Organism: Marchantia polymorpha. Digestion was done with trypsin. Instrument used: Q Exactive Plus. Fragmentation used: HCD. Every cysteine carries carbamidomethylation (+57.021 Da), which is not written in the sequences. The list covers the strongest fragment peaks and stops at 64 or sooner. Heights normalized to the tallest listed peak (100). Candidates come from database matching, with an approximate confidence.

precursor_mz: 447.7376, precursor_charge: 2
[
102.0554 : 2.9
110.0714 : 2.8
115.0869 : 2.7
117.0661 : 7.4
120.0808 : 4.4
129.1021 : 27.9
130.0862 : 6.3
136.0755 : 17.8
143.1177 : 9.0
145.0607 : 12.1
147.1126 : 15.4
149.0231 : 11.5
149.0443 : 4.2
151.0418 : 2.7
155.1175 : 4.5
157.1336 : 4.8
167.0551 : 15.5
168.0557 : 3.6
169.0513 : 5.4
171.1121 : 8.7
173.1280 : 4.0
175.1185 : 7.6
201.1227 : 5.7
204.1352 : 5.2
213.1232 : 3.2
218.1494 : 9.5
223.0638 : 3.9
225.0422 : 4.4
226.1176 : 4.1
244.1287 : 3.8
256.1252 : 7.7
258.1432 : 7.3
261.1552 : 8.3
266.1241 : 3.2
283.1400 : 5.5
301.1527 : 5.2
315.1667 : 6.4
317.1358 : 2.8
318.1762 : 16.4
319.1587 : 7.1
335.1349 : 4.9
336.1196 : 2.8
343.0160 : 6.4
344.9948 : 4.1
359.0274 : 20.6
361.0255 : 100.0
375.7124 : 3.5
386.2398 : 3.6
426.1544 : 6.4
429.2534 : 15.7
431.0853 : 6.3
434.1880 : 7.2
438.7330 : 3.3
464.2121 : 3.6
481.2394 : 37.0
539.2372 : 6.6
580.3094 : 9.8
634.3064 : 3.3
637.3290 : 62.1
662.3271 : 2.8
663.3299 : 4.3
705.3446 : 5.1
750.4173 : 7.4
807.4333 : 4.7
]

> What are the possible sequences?
  SGLGVYGNK (confidence 99%)

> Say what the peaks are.
117.07 a2; 129.10 y1-H2O; 130.09 y1-NH3; 136.08 imm(Y); 145.06 b2; 147.11 y1; 244.13 y2-NH3; 258.14 b3; 261.16 y2; 301.15 y3-NH3; 315.17 b4; 318.18 y3; 335.13 internal YGN; 375.71 y7^2; 438.73 prec-H2O^2; 464.21 y4-NH3; 481.24 y4; 580.31 y5; 637.33 y6; 750.42 y7; 807.43 y8

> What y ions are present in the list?
y1, y2, y3, y4, y5, y6, y7 and y8.